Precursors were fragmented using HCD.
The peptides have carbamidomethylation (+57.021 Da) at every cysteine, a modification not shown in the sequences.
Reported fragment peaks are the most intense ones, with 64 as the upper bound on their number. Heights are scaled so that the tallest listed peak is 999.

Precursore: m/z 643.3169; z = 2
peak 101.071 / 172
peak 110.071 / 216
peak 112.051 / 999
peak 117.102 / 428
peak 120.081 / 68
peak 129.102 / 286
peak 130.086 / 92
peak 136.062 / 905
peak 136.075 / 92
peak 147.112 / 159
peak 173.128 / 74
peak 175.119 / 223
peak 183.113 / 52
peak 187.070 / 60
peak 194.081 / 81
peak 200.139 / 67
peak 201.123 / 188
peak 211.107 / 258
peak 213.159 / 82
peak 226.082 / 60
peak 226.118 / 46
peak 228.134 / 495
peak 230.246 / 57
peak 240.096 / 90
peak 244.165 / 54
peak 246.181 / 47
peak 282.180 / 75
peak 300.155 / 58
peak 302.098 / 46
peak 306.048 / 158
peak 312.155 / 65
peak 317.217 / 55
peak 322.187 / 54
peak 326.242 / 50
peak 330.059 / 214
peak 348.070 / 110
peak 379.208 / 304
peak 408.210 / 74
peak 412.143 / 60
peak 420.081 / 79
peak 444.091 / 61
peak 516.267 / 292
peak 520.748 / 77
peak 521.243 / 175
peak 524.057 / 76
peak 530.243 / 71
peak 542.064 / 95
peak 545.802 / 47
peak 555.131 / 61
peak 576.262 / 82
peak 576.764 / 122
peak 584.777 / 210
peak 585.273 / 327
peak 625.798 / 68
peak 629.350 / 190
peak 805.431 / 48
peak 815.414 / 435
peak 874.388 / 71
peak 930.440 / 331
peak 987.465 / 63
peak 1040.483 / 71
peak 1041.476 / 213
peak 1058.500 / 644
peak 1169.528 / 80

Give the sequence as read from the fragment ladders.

Precursor m/z 643.3169 at 2+ works out to 1284.619 Da neutral mass.

The y ladder begins at 19.018 (water plus a proton) and is read from the C-terminus:
y1 175.119: +156.101 = R
y2 322.187: +147.068 = F
y3 379.208: +57.021 = G
y4 516.267: +137.059 = H
y5 629.350: +113.083 = L/I
y? 815.414: +186.064 = possibly W, or A + D, or E + G (order not shown)
y? 930.440: +115.026 = D
y? 1058.500: +128.060 = Q
From the last y ion to the whole peptide (MH+): 227.13 = possibly A + R, or L/I + N, or Q + V (order not shown)

Result: {227.13}QD{186.064}LHGFR, incomplete where a mass is shown. Leu and Ile weigh the same, so both are written L.

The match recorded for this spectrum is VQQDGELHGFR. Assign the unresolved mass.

VQ weighs 227.127, for the gap of 227.13.
GE weighs 186.064, for the gap of 186.064.
Total: 1284.621 Da calculated, 1284.619 Da from the precursor.

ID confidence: confident, 99%
Matched peaks: 1058.500 is y9; 228.134 is b2; 815.414 is y7; 930.440 is y8; 585.273 is y10-NH3^2; 379.208 is y3; 516.267 is y4; 211.107 is b2-NH3; 175.119 is y1; 110.071 is Imm-H; 1041.476 is y9-NH3; 584.777 is y10-H2O^2; 629.350 is y5; 521.243 is y9-NH3^2; 101.071 is Imm-Q; 1169.528 is y10-NH3; 520.748 is y9-H2O^2; 408.210 is y7^2; 1040.483 is y9-H2O; 120.081 is Imm-F; 200.139 is a2; 187.070 is int(GE); 300.155 is int(GEL); 322.187 is y2; 302.098 is int(DGE)